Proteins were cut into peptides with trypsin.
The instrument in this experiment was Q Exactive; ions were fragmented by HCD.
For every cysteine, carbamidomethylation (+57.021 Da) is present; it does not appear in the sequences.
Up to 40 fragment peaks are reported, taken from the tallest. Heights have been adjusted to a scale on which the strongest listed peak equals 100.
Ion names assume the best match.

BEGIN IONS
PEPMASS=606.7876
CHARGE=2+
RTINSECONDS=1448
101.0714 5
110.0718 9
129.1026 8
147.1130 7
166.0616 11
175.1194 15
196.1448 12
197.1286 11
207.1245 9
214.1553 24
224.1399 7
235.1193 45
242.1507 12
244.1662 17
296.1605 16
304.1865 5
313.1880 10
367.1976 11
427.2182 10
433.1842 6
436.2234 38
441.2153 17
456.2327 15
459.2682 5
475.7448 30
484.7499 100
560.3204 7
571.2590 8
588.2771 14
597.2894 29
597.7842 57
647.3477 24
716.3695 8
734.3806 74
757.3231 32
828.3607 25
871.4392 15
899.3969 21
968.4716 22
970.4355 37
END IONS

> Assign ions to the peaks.
175.1194 is y1; 459.2682 is y5; 560.3204 is y6; 647.3477 is y7; 734.3806 is y8; 871.4392 is y9; 436.2234 is y9++; 484.7499 is y10++; 716.3695 is y8-H2O; 427.2182 is y9-H2O++; 475.7448 is y10-H2O++; 597.7842 is prec-H2O++; 207.1245 is internal PH-CO; 235.1193 is internal PH; 110.0718 is imm(H)

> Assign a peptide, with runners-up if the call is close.
EDPHSSTGGGLR
Confidence: 90%
Not ruled out: none
Probably mixed in: QLAAAGEDSGHR [z=2] - 242.1507 is b2; 313.1880 is b3; 456.2327 is y4; 571.2590 is y5; 757.3231 is y7; 828.3607 is y8; 899.3969 is y9; 970.4355 is y10